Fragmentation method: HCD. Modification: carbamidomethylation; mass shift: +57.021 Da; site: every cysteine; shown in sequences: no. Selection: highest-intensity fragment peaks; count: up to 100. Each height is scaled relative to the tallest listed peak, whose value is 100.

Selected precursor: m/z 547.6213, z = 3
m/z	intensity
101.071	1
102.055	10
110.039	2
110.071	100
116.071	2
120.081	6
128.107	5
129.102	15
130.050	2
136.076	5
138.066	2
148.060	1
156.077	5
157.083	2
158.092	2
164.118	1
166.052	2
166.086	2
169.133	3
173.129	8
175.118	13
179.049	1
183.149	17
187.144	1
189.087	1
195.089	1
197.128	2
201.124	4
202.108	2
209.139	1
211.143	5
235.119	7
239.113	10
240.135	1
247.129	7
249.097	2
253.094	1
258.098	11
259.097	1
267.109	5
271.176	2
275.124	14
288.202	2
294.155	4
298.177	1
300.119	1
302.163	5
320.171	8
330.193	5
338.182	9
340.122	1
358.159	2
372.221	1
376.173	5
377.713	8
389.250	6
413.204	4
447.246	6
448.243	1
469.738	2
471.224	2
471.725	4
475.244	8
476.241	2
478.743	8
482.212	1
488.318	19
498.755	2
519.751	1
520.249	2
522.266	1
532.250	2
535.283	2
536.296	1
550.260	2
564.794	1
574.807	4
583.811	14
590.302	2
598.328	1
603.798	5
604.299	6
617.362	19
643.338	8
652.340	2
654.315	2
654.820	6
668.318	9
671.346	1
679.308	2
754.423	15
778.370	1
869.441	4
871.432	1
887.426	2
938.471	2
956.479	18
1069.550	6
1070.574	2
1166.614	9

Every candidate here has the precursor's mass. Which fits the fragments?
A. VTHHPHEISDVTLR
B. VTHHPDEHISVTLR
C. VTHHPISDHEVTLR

Pick C, VTHHPISDHEVTLR.

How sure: very strong
Ions assigned: {"y1": 175.12, "y2": 288.20, "y3": 389.25, "y4": 488.32, "y5": 617.36, "y6": 754.42, "y6^2+": 377.71, "y7": 869.44, "y8": 956.48, "y8^2+": 478.74, "y9^2+": 535.28, "y10": 1166.61, "y10^2+": 583.81, "y11^2+": 652.34, "b2": 201.12, "b3": 338.18, "b4": 475.24, "y1-NH3": 158.09, "y2-NH3": 271.18, "y3-NH3": 372.22, "y8-H2O": 938.47, "y8-H2O^2+": 469.74, "y10-H2O^2+": 574.81, "y11-H2O^2+": 643.34, "b3-H2O": 320.17, "b12-H2O^2+": 668.32, "a2": 173.13, "a4": 447.25, "PI-CO internal": 183.15, "PI internal": 211.14, "HP internal": 235.12, "TH internal": 239.11, "HH-CO internal": 247.13, "HE-H2O internal": 249.10, "DH internal": 253.09, "HE internal": 267.11, "HH internal": 275.12, "PIS internal": 298.18, "SDH internal": 340.12, "THH-H2O internal": 358.16, "THH internal": 376.17, "PISD internal": 413.20, "PISDH internal": 550.26, "PISDHE internal": 679.31, "immonium E": 102.06, "immonium H": 110.07}